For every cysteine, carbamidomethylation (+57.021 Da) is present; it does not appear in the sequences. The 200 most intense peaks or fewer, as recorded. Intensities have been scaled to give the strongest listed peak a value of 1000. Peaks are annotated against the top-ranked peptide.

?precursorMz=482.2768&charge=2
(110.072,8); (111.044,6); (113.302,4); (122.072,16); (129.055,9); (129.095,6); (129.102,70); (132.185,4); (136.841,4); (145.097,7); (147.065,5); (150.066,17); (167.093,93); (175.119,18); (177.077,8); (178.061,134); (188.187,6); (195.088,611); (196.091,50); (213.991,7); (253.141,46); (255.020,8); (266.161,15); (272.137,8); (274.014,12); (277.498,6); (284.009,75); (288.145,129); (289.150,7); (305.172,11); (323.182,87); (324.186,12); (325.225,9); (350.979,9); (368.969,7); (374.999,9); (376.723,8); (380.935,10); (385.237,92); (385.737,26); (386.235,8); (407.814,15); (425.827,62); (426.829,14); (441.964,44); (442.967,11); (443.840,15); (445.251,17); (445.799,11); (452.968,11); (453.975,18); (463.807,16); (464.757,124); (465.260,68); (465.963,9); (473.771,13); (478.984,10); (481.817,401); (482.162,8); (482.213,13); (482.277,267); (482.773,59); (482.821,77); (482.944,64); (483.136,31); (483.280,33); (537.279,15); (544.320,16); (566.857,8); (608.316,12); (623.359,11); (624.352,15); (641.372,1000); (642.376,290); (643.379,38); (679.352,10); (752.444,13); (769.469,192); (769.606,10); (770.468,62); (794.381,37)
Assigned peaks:
175.12 → y1 +R
445.25 → y4 +GVN
544.32 → y5 +V
641.37 → y6 +P
769.47 → y7 +K
385.24 → y7^2
195.09 → b2 +GH
323.18 → b3 +K
272.14 → y2-NH3
752.44 → y7-NH3
376.72 → y7-NH3^2
177.08 → b2-H2O
305.17 → b3-H2O
167.09 → a2
482.28 → precursor^2
266.16 → int. HK
325.23 → int. KPV
110.07 → immonium H
196.09 → b2 iso1
324.19 → b3 iso1
385.74 → y7^2 iso1
386.24 → y7^2 iso2
642.38 → y6 iso1
643.38 → y6 iso2
770.47 → y7 iso1
Best candidate: GHKPVGVNR (prob. 0.99)
Modifications: none; Calculated mass: 962.5410 Da; Share of listed intensity explained: 61%; Bonds covered: 5 of 8; Source protein: MRG/MORF4L-binding protein (MRGBP, Q9NV56); Position in protein: 45-53; Taxon: Homo sapiens; Order taken from the database: G1-H2, G6-N8

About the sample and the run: Source species: Homo sapiens. Fragmentation was done with HCD.